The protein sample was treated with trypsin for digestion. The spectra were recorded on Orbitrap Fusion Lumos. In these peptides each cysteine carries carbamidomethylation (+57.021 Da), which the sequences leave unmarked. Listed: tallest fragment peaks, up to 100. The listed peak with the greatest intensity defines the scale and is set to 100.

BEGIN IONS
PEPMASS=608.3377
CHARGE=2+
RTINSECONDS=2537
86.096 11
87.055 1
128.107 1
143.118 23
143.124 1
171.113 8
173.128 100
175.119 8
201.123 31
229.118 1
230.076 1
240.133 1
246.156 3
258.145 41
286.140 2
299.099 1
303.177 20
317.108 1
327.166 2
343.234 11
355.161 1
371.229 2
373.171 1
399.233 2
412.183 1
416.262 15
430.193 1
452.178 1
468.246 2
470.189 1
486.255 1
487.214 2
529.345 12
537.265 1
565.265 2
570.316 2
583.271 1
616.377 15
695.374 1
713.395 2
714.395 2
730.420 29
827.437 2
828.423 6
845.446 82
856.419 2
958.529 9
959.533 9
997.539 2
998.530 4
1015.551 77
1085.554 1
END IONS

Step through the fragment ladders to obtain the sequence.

The precursor appears at m/z 608.3377 with charge 2+; its neutral mass is 1214.661 Da.

y series, C-terminal residue first, counted from water plus a proton (19.018):
y1 175.119: +156.101 = R
y2 246.156: +71.037 = A
y3 303.177: +57.021 = G
y4 416.262: +113.085 = L/I
y5 529.345: +113.083 = L/I
y6 616.377: +87.032 = S
y7 730.420: +114.043 = N
y8 845.446: +115.026 = D
y9 958.529: +113.083 = L/I
y10 1015.551: +57.022 = G
Intact peptide (MH+) less the final y ion: 200.12 = a gap that fits L/I + S, or T + V (order open)

The b ladder begins at 1.007 (a proton) and is read from the N-terminus:
b2 201.123: +200.116 = a gap that fits L/I + S, or T + V (order open)
b3 258.145: +57.022 = G
b4 371.229: +113.084 = L/I
b5 486.255: +115.026 = D

Partial sequence: [200.116]GLDNSLLGAR. L = Leu or Ile.

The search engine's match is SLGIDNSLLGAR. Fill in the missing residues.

200.116 Da is SL, whose residues add up to 200.116.
Total: 1214.662 Da calculated, 1214.661 Da from the precursor.

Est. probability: 0.99
Ions assigned: 86.096: imm(L/I) | 87.055: imm(N) | 143.118: int(LG-CO) | 171.113: int(LG) | 173.128: a2 | 175.119: y1 | 201.123: b2 | 229.118: int(ID) | 230.076: int(DN) | 240.133: b3-H2O | 246.156: y2 | 258.145: b3 | 286.140: int(GID) | 299.099: int(DNS-H2O) | 303.177: y3 | 317.108: int(DNS) | 343.234: a4 | 371.229: b4 | 399.233: y4-NH3 | 416.262: y4 | 430.193: int(IDNS) | 468.246: b5-H2O | 486.255: b5 | 529.345: y5 | 583.271: b6-NH3 | 616.377: y6 | 713.395: y7-NH3 | 730.420: y7 | 827.437: y8-H2O | 828.423: y8-NH3 | 845.446: y8 | 958.529: y9 | 959.533: y9 M+1 | 997.539: y10-H2O | 998.530: y10-NH3 | 1015.551: y10